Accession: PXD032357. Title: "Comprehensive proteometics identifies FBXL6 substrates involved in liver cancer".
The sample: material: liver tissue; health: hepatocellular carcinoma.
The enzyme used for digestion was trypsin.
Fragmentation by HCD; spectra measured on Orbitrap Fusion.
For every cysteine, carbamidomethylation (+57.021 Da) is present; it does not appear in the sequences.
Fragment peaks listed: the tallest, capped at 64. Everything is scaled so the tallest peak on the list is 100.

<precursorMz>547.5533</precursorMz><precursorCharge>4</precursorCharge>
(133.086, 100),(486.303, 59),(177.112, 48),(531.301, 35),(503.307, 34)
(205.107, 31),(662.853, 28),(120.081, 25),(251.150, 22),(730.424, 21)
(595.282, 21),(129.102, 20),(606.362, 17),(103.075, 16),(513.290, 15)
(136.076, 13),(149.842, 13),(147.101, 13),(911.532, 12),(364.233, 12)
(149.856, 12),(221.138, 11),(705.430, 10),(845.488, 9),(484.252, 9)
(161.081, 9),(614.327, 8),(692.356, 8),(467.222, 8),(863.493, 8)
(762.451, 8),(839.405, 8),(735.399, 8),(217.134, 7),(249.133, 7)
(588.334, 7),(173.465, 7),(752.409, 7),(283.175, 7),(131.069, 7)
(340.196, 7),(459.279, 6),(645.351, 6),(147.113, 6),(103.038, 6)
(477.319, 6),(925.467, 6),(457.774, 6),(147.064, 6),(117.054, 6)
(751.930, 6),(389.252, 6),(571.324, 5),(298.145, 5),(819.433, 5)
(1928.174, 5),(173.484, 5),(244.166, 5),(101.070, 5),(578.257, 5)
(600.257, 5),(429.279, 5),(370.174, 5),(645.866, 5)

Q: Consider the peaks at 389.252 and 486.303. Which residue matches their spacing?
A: Delta = 97.051; match: proline (P) (residue mass 97.053).

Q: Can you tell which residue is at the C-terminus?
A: That is lysine (K).

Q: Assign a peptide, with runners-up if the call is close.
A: LHIIEVGTPPTGNQPFPK(gg)K
P(correct): 0.99
Alternative assignments: -

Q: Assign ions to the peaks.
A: 147.113: y_1 +K, 389.252: y_2 +K(gg), 486.303: y_3 +P, 730.424: y_5 +PF, 614.327: y_10^2, 662.853: y_11^2 +P, 251.150: b_2 +LH, 364.233: b_3 +I, 477.319: b_4 +I, 606.362: b_5 +E, 705.430: b_6 +V, 762.451: b_7 +G, 863.493: b_8 +T, 129.102: y_1-H2O, 845.488: b_8-H2O, 370.174: PTGN internal, 467.222: PPTGN internal, 595.282: PPTGNQ internal, 101.070: immonium Q, 120.081: immonium F

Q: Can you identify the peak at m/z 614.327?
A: For m/z 614.327, the assignment is y_10^2: the last 10 residues (PTGNQPFPKK), charge 2+.